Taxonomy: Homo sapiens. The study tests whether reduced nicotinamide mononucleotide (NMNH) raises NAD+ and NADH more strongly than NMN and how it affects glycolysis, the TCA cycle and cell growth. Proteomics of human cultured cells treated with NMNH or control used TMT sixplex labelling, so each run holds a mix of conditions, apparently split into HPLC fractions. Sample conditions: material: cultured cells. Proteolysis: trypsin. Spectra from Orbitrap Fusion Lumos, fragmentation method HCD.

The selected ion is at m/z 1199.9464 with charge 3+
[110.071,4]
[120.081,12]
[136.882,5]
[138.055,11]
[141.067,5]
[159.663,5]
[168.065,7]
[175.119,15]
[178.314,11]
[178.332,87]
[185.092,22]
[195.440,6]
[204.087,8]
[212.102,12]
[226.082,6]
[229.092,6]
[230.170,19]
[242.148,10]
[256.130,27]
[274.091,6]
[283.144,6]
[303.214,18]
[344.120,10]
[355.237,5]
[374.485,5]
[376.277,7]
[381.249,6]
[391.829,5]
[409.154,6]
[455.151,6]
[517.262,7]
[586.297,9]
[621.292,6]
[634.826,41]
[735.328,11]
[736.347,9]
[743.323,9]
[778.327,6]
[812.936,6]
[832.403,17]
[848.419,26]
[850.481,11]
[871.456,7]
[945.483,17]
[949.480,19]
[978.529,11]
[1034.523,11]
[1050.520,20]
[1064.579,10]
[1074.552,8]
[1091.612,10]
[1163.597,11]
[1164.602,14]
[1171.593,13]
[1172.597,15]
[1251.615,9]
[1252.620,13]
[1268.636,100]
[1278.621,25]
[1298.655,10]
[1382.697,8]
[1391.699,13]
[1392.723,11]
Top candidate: (+229.16)-MMENLTTLDLQNNDLLQIPPELGNC(+57.02)VNLR - 99%
PTMs: a TMT 6/10/11-plex tag on the N-terminus and carbamidomethylation on C25; Formula: C150[13C]4H258N41[15N]O50S3; Mass error: -0.8 ppm; Intensity explained: 51%; Backbone bonds with an ion: 14 of 28; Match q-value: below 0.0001; Organism: Homo sapiens; Neutral mass: 3596.817 Da
Annotated peaks: 1268.636 y11 | 634.826 y11++ | 848.419 b5 | 1278.621 b9 | 1050.520 b7 | 949.480 b6 | 230.170 cleaved tag | 945.483 y8 | 832.403 y7 | 175.119 y1 | 1172.597 y10 iso1 | 1164.602 b8 iso1 | 1252.620 y11-NH3 iso1 | 1391.699 b10 | 1171.593 y10 | 1163.597 b8 | 735.328 b4 | 344.120 internal NND | 242.148 internal LQ | 1251.615 y11-NH3 | 586.297 y10++ | 1074.552 y9 | 621.292 b3 | 229.092 internal NN